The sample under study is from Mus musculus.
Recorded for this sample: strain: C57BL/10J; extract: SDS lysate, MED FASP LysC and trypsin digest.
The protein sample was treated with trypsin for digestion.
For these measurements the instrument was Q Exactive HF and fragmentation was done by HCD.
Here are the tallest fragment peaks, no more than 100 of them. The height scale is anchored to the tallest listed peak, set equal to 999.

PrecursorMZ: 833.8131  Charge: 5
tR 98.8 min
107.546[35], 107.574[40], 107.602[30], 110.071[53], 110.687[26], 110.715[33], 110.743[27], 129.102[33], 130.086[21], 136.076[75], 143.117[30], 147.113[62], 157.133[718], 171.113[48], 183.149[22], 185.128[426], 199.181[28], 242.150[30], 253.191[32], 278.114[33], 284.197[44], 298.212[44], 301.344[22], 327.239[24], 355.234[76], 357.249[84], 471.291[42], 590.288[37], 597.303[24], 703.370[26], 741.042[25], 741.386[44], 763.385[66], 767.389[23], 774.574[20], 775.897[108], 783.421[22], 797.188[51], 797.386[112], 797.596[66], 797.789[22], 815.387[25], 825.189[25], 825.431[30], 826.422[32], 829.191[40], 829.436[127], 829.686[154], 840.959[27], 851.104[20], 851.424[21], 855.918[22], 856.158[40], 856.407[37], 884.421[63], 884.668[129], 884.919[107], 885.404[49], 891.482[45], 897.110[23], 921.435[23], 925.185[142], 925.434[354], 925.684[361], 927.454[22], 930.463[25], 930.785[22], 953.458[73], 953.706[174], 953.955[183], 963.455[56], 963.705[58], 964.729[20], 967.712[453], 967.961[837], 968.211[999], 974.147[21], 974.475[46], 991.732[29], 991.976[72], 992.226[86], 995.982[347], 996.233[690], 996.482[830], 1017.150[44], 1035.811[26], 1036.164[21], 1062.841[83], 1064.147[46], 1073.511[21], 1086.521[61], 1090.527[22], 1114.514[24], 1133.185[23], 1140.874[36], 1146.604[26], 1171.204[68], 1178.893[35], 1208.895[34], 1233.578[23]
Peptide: AIIGLYNYAHEMTHGASDREYPRLGQMIVDYENPLK (confidence 90%)
Calculated mass: 4164.0197 Da
Bonds covered: 14 of 35
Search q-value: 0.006
Species: Mus musculus
Matched peaks:
157.133: a2
185.128: b2
829.436: y14-18(2+)
357.249: y3
1062.841: y27(3+)
355.234: b4
136.076: Imm-Y
147.113: y1
1086.521: y28(3+)
110.071: Imm-H
974.475: y25(3+) iso1
1017.150: y26(3+)
284.197: internal IIG
298.212: b3
471.291: y4
1140.874: y29(3+)
1178.893: y30(3+)
129.102: y1-18
741.042: y18(3+)
930.463: y24(3+)
327.239: a4
130.086: y1-17
974.147: y25(3+)